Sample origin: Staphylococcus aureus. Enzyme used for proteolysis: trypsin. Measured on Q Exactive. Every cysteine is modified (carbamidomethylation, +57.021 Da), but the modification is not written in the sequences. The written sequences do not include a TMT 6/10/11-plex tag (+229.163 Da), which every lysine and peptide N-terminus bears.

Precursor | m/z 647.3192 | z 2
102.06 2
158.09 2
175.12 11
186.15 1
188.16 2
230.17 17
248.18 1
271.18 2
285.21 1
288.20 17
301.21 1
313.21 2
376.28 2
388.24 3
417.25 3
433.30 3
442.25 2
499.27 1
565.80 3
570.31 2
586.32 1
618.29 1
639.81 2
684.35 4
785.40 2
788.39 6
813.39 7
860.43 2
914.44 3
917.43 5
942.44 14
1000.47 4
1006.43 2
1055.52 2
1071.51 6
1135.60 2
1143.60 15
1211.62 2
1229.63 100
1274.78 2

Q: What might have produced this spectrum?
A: M(+15.99)EGANEEIR - 99%

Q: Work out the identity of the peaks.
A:
102.06	Imm-E
158.09	y1-17
175.12	y1
230.17	intact tag
271.18	y2-17
288.20	y2
417.25	y3
442.25	b2-64
499.27	b3-64
570.31	b4-64
684.35	b5-64
788.39	y7
813.39	b6-64
917.43	y8
942.44	b7-64
1006.43	b7
1055.52	b8-64

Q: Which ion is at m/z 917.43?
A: Peak m/z 917.43 -> y8: the last 8 residues (EGANEEIR), charge 1+.

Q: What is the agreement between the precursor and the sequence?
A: m/z (calc) = 647.3190; error = +0.4 ppm.

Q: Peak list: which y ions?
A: y1, y2, y3, y7 and y8.

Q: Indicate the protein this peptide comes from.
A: DNA polymerase III PolC-type (polC, P0C1P9), residues 816 to 824 (shared; other genes: 7).